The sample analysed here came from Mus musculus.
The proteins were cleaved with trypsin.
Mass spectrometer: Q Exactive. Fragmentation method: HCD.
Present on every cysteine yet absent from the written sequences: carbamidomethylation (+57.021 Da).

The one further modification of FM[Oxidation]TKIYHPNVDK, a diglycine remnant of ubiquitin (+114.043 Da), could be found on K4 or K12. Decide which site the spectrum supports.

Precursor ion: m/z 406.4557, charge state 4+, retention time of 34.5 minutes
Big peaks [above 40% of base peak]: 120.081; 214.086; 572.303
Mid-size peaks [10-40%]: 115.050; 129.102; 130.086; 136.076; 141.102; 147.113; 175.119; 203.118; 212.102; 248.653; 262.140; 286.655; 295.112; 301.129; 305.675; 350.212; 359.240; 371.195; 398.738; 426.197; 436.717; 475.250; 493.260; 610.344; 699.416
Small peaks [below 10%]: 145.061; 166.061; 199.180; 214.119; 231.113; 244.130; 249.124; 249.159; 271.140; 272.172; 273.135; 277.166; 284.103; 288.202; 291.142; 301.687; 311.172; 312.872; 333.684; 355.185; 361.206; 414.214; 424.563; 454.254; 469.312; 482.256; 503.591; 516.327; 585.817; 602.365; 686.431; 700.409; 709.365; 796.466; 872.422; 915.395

With the modification on K4 there is a fit to y1 at 147.113, y5++ at 286.655 and y5 at 572.303; with it on K12 there is not. FM[Oxidation]TK[GG]IYHPNVDK, modified at K4.

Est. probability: 0.99
Ions assigned: imm(F) 120.081 | y1-H2O 129.102 | y1-NH3 130.086 | imm(Y) 136.076 | y1 147.113 | internal PN 212.102 | internal NV 214.119 | b2-CH4SO 231.113 | y2-H2O 244.130 | y2 262.140 | internal YH-CO 273.135 | y5++ 286.655 | b2 295.112 | internal YH 301.129 | internal PNV 311.172 | y6++ 355.185 | y3 361.206 | internal IYH 414.214 | internal PNVD 426.197 | y7++ 436.717 | y4 475.250 | y8++ 493.260 | y5 572.303 | y6 709.365 | y7 872.422